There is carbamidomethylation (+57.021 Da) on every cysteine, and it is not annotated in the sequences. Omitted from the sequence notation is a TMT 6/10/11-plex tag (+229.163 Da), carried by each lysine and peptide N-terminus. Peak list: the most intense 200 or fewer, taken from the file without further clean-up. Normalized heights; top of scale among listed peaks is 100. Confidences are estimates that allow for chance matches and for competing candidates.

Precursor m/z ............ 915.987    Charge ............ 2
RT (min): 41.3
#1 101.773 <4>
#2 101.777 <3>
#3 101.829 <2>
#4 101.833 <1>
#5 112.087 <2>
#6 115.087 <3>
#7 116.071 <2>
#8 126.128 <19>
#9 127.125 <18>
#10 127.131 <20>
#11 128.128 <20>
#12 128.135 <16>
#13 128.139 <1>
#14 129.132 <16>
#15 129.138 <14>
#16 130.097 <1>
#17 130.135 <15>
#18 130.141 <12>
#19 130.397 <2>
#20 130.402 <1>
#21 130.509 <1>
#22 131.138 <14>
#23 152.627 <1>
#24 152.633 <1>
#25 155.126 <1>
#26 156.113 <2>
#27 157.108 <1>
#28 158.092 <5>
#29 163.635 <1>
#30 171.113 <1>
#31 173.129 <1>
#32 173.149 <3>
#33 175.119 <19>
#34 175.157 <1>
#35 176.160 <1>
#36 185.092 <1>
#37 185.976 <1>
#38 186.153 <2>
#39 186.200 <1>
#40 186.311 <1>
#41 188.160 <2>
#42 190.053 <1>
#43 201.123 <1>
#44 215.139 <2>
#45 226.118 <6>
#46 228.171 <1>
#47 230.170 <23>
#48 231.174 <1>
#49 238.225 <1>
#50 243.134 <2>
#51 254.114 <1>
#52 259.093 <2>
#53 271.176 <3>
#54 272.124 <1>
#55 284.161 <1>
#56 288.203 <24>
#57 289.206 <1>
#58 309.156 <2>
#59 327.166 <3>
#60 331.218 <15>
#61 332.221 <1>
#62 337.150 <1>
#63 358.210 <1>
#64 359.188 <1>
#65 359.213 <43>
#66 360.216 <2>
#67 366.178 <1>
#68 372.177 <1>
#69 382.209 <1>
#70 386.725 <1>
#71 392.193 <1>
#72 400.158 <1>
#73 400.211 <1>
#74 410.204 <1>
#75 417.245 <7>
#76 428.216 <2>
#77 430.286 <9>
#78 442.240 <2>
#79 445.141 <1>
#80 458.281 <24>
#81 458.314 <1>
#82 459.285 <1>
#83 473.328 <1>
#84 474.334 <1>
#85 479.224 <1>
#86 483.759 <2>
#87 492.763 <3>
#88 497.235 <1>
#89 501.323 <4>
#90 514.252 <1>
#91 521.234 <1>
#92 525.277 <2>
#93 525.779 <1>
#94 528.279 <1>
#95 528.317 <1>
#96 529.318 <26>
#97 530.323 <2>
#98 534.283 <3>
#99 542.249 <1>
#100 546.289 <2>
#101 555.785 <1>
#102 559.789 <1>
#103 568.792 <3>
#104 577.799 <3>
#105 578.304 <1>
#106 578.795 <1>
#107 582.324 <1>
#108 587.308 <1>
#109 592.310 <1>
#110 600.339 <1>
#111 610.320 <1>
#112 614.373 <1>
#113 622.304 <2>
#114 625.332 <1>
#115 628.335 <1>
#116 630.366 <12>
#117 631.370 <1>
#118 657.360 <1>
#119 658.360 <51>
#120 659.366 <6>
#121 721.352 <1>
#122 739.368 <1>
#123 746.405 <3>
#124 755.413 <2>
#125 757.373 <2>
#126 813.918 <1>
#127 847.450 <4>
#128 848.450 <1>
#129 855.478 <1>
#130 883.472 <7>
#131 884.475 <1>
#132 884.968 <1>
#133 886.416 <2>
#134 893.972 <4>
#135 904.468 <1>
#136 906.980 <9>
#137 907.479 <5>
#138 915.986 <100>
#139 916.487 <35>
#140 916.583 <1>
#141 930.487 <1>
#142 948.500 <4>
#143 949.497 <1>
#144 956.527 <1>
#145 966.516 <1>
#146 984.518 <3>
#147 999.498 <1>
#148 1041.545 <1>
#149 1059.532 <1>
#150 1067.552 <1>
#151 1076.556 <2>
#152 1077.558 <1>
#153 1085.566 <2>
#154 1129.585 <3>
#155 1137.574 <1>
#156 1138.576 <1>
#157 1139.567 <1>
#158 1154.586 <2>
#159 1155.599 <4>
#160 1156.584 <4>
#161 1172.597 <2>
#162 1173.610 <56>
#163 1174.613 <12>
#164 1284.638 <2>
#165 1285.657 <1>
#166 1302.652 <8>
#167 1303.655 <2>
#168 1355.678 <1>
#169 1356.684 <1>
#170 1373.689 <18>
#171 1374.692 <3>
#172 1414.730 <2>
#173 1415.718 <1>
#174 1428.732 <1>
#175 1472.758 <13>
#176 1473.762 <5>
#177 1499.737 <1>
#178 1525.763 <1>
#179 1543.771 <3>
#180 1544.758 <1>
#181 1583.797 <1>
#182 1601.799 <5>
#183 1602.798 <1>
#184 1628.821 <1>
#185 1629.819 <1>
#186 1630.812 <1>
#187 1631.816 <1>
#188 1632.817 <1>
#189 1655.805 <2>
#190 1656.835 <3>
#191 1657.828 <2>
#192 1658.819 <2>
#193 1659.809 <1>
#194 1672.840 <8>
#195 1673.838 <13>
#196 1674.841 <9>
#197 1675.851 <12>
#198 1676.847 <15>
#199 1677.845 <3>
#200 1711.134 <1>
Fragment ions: 112.087 imm(R-NH3), 126.128 tag reporter, 127.125 tag reporter, 127.131 tag reporter, 128.128 tag reporter, 128.135 tag reporter, 128.139 tag reporter, 129.132 tag reporter, 129.138 tag reporter, 130.135 tag reporter, 130.141 tag reporter, 131.138 tag reporter, 157.108 y1-H2O+, 158.092 y1-NH3+, 171.113 int. VA, 173.129 int. SL-CO, 175.119 y1+, 201.123 int. SL, 215.139 int. LE-CO, 226.118 int. PQ, 230.170 intact tag, 231.174 intact tag isotope, 243.134 int. LE, 259.093 int. EE, 271.176 y2-NH3+, 288.203 y2+, 289.206 y2+ isotope, 309.156 int. PQT-H2O, 327.166 int. PQT, 331.218 a1+, 332.221 a1+ isotope, 359.213 b1+, 360.216 b1+ isotope, 372.177 int. LEE, 417.245 y3+, 428.216 int. PQTT, 430.286 a2+, 458.281 b2+, 459.285 b2+ isotope, 501.323 a3+, 528.279 y4-H2O+, 529.318 b3+, 530.323 b3+ isotope, 546.289 y4+, 587.308 y10++, 630.366 a4+, 631.370 a4+ isotope, 658.360 b4+, 659.366 b4+ isotope, 746.405 y6+, 755.413 b5+, 847.450 y7+, 848.450 y7+ isotope, 855.478 a6+, 883.472 b6+, 884.475 b6+ isotope, 906.980 p-H2O++, 907.479 p-H2O++ isotope, 915.986 p++, 916.487 p++ isotope, 930.487 y8-H2O+, 948.500 y8+, 949.497 y8+ isotope, 956.527 a7+, 966.516 b7-H2O+, 984.518 b7+, 1059.532 y9-NH3+, 1067.552 b8-H2O+, 1076.556 y9+, 1077.558 y9+ isotope, 1085.566 b8+, 1154.586 b9-H2O+, 1155.599 y10-H2O+, 1156.584 y10-NH3+, 1172.597 b9+, 1173.610 y10+, 1174.613 y10+ isotope, 1284.638 y11-H2O+, 1302.652 y11+, 1303.655 y11+ isotope, 1355.678 y12-H2O+, 1356.684 y12-H2O+ isotope, 1373.689 y12+, 1374.692 y12+ isotope, 1414.730 b11+, 1472.758 y13+, 1473.762 y13+ isotope, 1525.763 b12-H2O+, 1543.771 b12+
Likeliest peptide: EVAEPQTTSLEELR 99%
Mods: only the fixed ones | Calculated monoisotopic mass: 1829.9574 Da | Matched intensity: 82% | Backbone bonds with an ion: 13 of 13 | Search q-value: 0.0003 | Species: Rattus norvegicus | Neutral mass: 1829.959 Da

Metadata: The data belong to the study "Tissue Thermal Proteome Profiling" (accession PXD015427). The sample was prepared from Rattus norvegicus. Heated tissue or blood lysates processed with modified SP3, trypsin digestion, TMT10 labelling; shotgun LC-MS/MS on Q Exactive and Orbitrap Fusion Lumos. The protein sample was treated with trypsin for digestion. For these spectra the fragmentation method was HCD.